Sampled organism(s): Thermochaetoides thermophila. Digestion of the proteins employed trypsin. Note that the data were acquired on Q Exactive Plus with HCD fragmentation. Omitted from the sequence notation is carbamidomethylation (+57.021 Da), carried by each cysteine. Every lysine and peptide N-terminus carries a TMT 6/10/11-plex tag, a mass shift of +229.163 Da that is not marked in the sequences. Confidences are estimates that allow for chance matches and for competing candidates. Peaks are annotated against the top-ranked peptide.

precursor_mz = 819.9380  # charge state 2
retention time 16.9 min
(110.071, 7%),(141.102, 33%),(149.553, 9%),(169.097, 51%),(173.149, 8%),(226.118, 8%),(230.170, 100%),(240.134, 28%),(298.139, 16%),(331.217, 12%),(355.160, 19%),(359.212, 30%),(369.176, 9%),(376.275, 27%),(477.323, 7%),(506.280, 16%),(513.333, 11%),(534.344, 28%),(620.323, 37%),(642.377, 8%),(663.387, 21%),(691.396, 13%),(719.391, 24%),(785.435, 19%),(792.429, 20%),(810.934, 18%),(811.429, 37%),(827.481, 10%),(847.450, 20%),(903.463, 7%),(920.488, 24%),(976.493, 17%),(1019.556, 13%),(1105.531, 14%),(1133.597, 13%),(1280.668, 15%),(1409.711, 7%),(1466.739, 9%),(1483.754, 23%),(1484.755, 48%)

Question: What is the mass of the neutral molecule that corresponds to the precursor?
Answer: Applying (m/z − 1.00728) × 2 yields 1637.861 Da.

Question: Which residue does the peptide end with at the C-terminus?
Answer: K (lysine).

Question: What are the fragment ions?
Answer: 376.275 is y1, 477.323 is y2, 534.344 is y3, 663.387 is y4, 792.429 is y5, 920.488 is y6, 1019.556 is y7, 1133.597 is y8, 1280.668 is y9, 359.212 is b1, 506.280 is b2, 620.323 is b3, 719.391 is b4, 847.450 is b5, 976.493 is b6, 1105.531 is b7, 903.463 is y6-NH3, 331.217 is a1, 691.396 is a4, 810.934 is precursor-H2O++, 811.429 is precursor-NH3++, 230.170 is cleaved tag

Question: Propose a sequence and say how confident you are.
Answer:
1) EFNVQEEGTK (99%)

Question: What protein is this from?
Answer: Uncharacterized protein (CTHT_0012570, G0S172, Chaetomium thermophilum), residues 46 to 55.

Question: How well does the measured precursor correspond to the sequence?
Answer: Referenced to the computed m/z of 819.9406, the error is -3.2 ppm.